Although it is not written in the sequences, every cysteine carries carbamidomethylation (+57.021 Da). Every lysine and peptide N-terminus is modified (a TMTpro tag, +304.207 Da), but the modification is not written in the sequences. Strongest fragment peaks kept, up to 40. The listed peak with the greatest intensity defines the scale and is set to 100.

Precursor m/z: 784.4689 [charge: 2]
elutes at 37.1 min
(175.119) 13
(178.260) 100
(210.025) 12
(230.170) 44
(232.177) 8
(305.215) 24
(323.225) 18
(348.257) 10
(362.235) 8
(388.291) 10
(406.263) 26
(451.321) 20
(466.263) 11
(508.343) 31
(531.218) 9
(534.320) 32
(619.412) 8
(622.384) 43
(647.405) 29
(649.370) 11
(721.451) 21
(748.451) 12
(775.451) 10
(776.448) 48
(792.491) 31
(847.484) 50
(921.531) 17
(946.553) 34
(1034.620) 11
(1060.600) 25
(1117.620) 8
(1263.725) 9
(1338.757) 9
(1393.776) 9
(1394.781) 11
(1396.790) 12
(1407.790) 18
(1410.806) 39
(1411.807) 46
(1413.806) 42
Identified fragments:
* 451.321 = y1
* 508.343 = y2
* 622.384 = y3
* 721.451 = y4
* 792.491 = y5
* 921.531 = y6
* 1034.620 = y7
* 406.263 = b1
* 534.320 = b2
* 647.405 = b3
* 776.448 = b4
* 847.484 = b5
* 946.553 = b6
* 1060.600 = b7
* 1117.620 = b8
* 619.412 = a3
* 748.451 = a4
* 305.215 = whole tag
Likeliest peptide: TQLEAVNGK - very high, 99%
Elemental formula: C56[13C]14H120N14[15N]4O21
Intensity explained: 50%
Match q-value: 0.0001
From protein: Heat shock 70 kDa protein 12B (Hspa12b, Q9CZJ2)
Protein positions: 157-165

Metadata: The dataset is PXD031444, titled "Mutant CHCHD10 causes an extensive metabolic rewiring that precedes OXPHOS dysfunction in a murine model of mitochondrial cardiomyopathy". Source species: Mus musculus. Sample details: material: heart. The sample was digested using trypsin. The instrument was Orbitrap Fusion Lumos, and the fragmentation method was HCD.